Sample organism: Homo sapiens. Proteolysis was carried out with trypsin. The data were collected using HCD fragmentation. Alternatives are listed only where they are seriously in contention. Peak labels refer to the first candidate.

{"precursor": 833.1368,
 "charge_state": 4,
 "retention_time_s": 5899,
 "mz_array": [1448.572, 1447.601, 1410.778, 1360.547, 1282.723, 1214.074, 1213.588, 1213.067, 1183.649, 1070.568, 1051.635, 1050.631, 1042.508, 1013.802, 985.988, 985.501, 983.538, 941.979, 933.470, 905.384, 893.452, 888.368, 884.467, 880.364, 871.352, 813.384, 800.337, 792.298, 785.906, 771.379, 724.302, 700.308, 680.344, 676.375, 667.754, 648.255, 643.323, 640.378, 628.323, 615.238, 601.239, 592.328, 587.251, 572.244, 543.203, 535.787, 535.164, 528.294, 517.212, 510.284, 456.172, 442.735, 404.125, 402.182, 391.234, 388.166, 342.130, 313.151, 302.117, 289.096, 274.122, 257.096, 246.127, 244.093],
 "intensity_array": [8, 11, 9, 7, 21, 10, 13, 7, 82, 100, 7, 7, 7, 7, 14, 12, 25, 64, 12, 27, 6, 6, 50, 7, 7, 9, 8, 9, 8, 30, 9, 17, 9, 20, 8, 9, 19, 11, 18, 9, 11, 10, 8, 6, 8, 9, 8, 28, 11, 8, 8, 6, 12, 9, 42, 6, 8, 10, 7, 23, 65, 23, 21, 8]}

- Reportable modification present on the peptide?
  Yes, the following: carbamidomethylation on C2 and carbamidomethylation on C16.

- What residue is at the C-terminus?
  Lysine, i.e. K.

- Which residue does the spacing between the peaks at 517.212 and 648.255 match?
  The observed gap, 131.043, agrees with the residue mass of methionine (M), 131.040.

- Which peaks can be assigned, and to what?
  244.09	int QD
246.13	a2
274.12	b2
289.10	int C[+57.0215]Q
313.15	int PNT
342.13	int PED
388.17	int C[+57.0215]QV
391.23	y3
402.18	b3
404.13	int C[+57.0215]QD
442.74	y7²⁺
456.17	int PEDN
510.28	y4-H2O
517.21	b4
528.29	y4
535.16	int C[+57.0215]QDM
535.79	y9²⁺
543.20	int PEDNS
592.33	y10²⁺
601.24	int PNTC[+57.0215]Q
615.24	b10-NH3²⁺
628.32	y16³⁺
643.32	y5
648.26	b5
700.31	int PNTC[+57.0215]QV
724.30	b12²⁺
771.38	y6
785.91	y13²⁺
871.35	b15-H2O²⁺
880.36	b15²⁺
884.47	y7
888.37	b7-NH3
893.45	y15²⁺
905.38	b7
933.47	y16-NH3²⁺
941.98	y16²⁺
983.54	y8
985.50	y17²⁺
1042.51	y18²⁺
1070.57	y9
1183.65	y10
1213.07	y21²⁺
1282.72	y11
1360.55	b11
1410.78	y12
1447.60	b12

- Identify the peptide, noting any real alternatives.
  {"IC[+57.0215]QDMKEPEDNSPNTC[+57.0215]QVISVIQDHPFK": "99%"}

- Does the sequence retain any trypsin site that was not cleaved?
  Yes: after K6 (1 in all).